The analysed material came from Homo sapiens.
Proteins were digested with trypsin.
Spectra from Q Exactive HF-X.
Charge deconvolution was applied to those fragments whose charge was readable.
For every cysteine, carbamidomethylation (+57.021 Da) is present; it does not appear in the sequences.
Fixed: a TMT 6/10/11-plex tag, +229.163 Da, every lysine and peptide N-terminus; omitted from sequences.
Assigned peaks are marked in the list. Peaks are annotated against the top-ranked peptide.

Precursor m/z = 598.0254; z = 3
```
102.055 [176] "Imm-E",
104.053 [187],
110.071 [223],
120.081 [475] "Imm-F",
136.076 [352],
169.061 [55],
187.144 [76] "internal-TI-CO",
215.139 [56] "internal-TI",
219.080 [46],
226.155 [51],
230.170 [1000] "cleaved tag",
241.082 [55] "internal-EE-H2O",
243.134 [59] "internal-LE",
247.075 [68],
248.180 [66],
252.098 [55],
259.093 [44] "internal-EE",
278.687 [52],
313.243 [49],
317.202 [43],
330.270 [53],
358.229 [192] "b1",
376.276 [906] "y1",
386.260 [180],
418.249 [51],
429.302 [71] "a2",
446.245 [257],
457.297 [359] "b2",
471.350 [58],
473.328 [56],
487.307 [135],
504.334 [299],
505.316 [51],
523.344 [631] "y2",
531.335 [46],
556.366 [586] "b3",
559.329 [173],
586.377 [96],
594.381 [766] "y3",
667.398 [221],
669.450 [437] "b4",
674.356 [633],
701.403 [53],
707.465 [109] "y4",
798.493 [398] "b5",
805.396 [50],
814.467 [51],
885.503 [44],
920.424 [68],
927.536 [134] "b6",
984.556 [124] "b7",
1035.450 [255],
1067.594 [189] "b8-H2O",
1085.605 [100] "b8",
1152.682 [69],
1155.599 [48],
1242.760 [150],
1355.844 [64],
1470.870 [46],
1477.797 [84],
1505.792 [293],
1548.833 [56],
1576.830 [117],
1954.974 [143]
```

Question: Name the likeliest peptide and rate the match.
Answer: QVVLEEGTIAFK [0.99]

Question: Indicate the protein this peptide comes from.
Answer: Platelet glycoprotein 4 (CD36, P16671), residues 41 to 52.

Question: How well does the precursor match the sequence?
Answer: -0.2 ppm, based on a calculated m/z of 598.0255.

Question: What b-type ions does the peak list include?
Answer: b1, b2, b3, b4, b5, b6, b7 and b8.